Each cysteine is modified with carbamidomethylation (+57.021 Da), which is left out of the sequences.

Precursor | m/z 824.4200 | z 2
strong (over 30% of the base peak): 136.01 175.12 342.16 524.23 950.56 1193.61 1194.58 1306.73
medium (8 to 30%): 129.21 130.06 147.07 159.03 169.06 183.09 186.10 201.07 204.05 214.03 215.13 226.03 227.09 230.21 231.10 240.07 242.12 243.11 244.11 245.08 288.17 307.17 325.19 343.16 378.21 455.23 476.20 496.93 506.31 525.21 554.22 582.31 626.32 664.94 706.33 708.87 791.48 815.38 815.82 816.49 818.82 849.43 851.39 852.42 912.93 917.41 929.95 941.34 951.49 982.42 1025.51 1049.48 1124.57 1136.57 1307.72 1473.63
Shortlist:
* VNQIGSVTE(+14.02)SLQACK [0.75]
* VNQIGSVTE(+14.02)SIQACK [0.15]
The sequence fits with Ile and with Leu.
What each peak is under the best match:
129.21  y1-H2O
147.07  y1
186.10  a2
214.03  b2
307.17  y2
325.19  b3-NH3
342.16  b3
378.21  y3
455.23  b4
506.31  y4
582.31  b6-NH3
706.33  y6
815.38  prec-H2O++
849.43  y7
950.56  y8
951.49  y8 13C
1049.48  y9
1124.57  b11-H2O
1136.57  y10
1193.61  y11
1194.58  y11 13C
1306.73  y12
1307.72  y12 13C

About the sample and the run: The sample originates from Homo sapiens. Conditions of this sample: material: cervical cytology cells (ThinPrep liquid-based sample); method: Orbitrap Fusion, DDA. The proteins underwent trypsin digestion. MS2 resolution: low (0.5 m/z tolerance).